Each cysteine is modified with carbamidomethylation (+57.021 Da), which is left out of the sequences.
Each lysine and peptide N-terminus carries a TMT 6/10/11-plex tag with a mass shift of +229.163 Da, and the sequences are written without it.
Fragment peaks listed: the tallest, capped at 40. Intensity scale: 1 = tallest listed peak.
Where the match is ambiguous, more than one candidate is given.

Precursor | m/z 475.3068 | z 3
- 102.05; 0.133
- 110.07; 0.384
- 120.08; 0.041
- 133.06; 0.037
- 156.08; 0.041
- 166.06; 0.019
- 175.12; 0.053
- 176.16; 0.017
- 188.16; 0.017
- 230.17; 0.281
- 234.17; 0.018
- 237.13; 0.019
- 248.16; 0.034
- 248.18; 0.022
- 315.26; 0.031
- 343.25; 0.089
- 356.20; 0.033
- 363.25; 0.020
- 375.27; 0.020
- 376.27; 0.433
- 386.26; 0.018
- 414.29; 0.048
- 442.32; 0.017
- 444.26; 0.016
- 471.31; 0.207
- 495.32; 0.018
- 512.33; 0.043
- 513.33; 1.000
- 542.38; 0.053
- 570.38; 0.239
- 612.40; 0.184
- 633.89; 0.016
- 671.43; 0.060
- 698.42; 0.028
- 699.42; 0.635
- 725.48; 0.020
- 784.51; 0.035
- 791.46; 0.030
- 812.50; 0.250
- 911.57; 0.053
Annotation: [(102.05, "imm(E)"), (110.07, "imm(H)"), (230.17, "intact tag"), (237.13, "VH internal"), (315.26, "a(1)"), (343.25, "b(1)"), (363.25, "y(4) 2+"), (376.27, "y(1)"), (414.29, "b(2)"), (471.31, "b(3)"), (495.32, "y(2)-H2O"), (513.33, "y(2)"), (542.38, "a(4)"), (570.38, "b(4)"), (612.40, "y(3)"), (671.43, "a(5)"), (699.42, "b(5)"), (725.48, "y(4)"), (784.51, "a(6)"), (812.50, "b(6)"), (911.57, "b(7)")]
Call: LAGVELVHK - 99%
Modifications: only the fixed ones | Chemical formula: C60[13C]8H116N14[15N]2O16 | Mass error: +1.5 ppm | Bonds covered: 8 of 8 | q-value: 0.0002 | Measured neutral mass: 1422.899 Da

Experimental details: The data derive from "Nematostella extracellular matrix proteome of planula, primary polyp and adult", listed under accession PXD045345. This sample is of Nematostella vectensis origin. Sample conditions: material: decellularized mesoglea (extracellular matrix). Protease: trypsin. Instrument of acquisition: Q Exactive.